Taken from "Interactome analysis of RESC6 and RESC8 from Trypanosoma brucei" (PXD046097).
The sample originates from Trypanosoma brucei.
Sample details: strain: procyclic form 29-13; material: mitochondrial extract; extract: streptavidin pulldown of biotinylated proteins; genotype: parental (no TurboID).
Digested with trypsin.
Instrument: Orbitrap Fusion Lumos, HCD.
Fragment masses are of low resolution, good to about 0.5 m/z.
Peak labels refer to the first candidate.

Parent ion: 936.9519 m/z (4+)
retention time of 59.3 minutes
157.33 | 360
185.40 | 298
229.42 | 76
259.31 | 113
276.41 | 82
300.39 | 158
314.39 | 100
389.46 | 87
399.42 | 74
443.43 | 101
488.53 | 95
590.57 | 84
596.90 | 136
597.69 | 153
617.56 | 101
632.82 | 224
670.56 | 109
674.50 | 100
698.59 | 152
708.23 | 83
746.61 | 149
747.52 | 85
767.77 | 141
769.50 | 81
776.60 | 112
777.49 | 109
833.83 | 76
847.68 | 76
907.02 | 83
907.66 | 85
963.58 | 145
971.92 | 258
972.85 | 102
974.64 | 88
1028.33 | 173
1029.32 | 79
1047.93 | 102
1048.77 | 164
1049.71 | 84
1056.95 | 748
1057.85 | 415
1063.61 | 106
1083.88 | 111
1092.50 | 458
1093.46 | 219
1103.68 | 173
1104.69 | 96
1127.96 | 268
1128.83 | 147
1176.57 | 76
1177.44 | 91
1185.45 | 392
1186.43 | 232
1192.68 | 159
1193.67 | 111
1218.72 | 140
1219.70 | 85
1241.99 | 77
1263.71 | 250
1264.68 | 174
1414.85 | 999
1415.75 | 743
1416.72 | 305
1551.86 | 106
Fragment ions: a2 or y1-H2O = 157.33, b2 = 185.40, y2-NH3 = 259.31, y2 = 276.41, b3 = 314.39, y3 = 389.46, b4 = 443.43, y4 = 488.53, b5 = 590.57, b10++ = 596.90, y5 = 617.56, y12++ = 708.23, y6 or b13++ = 746.61, y13++ = 776.60, y14++ = 833.83, b7 = 847.68, y15++ = 907.02, y16++ = 971.92, y8 = 974.64, y17++ = 1028.33, y18++ = 1056.95, b9 = 1063.61, y19++ = 1092.50, y9 = 1103.68, y9 isotope = 1104.69, y20++ = 1127.96, y21++ = 1185.45, b10 = 1192.68, b10 isotope = 1193.67, y10 = 1218.72, y10 isotope = 1219.70, y22++ = 1241.99, b11 = 1263.71, b11 isotope = 1264.68, y12 = 1414.85, y12 isotope = 1415.75, y13 = 1551.86
Best hit: ALEEFKESEEALDAAGIEFNHPVDENNEEVLTR (99%)
Mods: none; Molecular formula: C161H246N42O61; Backbone bonds with an ion: 25 of 32; Protein match: 73 kDa paraflagellar rod protein (Tb03.26J7.510, Q580L2); Position in protein: 503-535; Species: Trypanosoma brucei; Measured neutral mass: 3743.778 Da; Residues whose order the peaks leave open: A1-L2, K6-E7, S8-E9, P22-V23, N26-E28, T32-R33